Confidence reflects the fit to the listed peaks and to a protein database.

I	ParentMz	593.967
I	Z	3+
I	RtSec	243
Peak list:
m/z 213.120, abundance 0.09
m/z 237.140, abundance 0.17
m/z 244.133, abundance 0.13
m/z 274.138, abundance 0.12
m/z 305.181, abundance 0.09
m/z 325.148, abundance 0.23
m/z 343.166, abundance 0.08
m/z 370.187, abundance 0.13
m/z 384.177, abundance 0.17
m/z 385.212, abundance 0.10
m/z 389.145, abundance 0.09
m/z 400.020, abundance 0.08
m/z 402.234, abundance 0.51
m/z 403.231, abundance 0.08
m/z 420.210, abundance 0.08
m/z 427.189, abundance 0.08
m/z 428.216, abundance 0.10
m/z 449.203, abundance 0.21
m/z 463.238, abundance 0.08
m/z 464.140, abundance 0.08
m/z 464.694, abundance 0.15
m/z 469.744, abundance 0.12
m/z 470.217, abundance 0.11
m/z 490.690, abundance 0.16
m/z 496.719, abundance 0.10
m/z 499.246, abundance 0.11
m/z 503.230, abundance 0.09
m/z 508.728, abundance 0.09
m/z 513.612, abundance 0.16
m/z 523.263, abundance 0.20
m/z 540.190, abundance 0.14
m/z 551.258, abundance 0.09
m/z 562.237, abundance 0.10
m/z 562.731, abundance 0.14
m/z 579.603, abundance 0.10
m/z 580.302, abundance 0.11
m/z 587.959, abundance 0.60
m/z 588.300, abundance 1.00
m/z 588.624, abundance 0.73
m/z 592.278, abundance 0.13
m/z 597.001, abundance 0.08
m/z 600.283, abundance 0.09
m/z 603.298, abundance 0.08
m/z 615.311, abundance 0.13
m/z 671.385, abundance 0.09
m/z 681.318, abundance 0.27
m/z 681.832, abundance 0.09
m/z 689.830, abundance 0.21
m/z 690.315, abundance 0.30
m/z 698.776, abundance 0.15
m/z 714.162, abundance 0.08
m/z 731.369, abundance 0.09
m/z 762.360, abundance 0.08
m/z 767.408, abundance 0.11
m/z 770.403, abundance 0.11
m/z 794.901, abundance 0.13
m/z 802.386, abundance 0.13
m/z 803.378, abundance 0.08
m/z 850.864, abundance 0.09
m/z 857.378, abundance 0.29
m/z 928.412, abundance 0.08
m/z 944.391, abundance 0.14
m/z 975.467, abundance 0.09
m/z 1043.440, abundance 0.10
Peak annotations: y3 = 305.181 | y4 = 402.234 | y7 = 767.408 | y11²⁺ = 615.311 | b3 = 343.166 | b5 = 551.258 | b12²⁺ = 689.830 | y4-NH3 = 385.212 | y5-H2O = 499.246 | b3-H2O = 325.148 | b7-H2O²⁺ = 384.177 | b8-NH3²⁺ = 449.203 | b12-NH3²⁺ = 681.318 | a5 = 523.263 | prec-H2O³⁺ = 587.959 | prec-NH3³⁺ = 588.300
Leading candidate: QDVAHPHEVHLDPTGK
Conf.: 0.30
Measured neutral mass: 1778.879 Da

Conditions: The sample under study is from Chaetomium globosum. Experimental condition: material: secretome; medium: Mandels medium with 10 g/L arabinoxylan; extract: streptavidin bead pull-down, tryptic digest. The proteins underwent trypsin digestion. Acquired on timsTOF HT.